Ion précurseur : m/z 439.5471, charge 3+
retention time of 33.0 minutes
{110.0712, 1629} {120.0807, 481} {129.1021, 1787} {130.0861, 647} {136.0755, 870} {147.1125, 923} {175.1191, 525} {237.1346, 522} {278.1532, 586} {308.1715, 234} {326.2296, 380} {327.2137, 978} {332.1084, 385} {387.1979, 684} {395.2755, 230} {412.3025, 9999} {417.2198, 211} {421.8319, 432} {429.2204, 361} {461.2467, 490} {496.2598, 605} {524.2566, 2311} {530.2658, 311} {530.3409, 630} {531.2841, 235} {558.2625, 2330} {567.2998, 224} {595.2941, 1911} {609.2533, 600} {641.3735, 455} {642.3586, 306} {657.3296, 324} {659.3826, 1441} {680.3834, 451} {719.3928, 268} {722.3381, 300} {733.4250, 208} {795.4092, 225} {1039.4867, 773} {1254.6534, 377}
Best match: RTEHAISEDMK, very strong, 99%
Theoretical neutral mass: 1315.6190 Da
Intensity explained: 37%
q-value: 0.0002
Measured neutral mass: 1315.619 Da
Peak labels:
- 110.07: imm(H)
- 129.10: y1-H2O
- 130.09: y1-NH3
- 147.11: y1
- 278.15: y2
- 332.11: int SED
- 387.20: b3
- 496.26: a4
- 524.26: b4
- 567.30: a5
- 595.29: b5
- 609.25: y5
- 722.34: y6
- 795.41: b7
- 1039.49: b9

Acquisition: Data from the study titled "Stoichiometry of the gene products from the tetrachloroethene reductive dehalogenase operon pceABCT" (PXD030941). The digesting enzyme was trypsin. Data acquired on Orbitrap Exploris 480.